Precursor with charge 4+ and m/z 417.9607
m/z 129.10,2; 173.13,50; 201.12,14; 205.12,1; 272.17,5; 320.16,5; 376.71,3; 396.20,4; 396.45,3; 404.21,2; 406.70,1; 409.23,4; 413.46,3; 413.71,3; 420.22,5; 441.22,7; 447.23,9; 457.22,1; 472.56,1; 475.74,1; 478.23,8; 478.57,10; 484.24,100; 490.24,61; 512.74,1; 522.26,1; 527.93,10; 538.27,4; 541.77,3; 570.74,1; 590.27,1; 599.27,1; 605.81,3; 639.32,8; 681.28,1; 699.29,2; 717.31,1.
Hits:
#1 SLEEKNESLTEHPR (very strong, 99%)
Calculated mass: 1667.8115 Da
Order not shown by the fragments: N6-E7, P13-R14
Assignments:
m/z 129.10,2 <?>; 173.13,50 <a2>; 201.12,14 <b2>; 205.12,1 <y3²⁺>; 272.17,5 <y2>; 320.16,5 <y5²⁺>; 376.71,3 <y6²⁺>; 396.20,4 <y13⁴⁺>; 396.45,3 <y13⁴⁺ isotope>; 404.21,2 <y10³⁺>; 406.70,1 <?>; 409.23,4 <y3>; 413.46,3 <parent-H2O⁴⁺>; 413.71,3 <parent-NH3⁴⁺>; 420.22,5 <y7²⁺>; 441.22,7 <?>; 447.23,9 <y11³⁺>; 457.22,1 <?>; 472.56,1 <?>; 475.74,1 <y8-H2O²⁺>; 478.23,8 <?>; 478.57,10 <?>; 484.24,100 <?>; 490.24,61 <y12³⁺>; 512.74,1 <?>; 522.26,1 <?>; 527.93,10 <y13³⁺>; 538.27,4 <y4>; 541.77,3 <y9²⁺>; 570.74,1 <?>; 590.27,1 <?>; 599.27,1 <?>; 605.81,3 <y10²⁺>; 639.32,8 <y5>; 681.28,1 <?>; 699.29,2 <?>; 717.31,1 <?>.

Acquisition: Spectra were acquired by HCD fragmentation. The peptides are synthetic standards.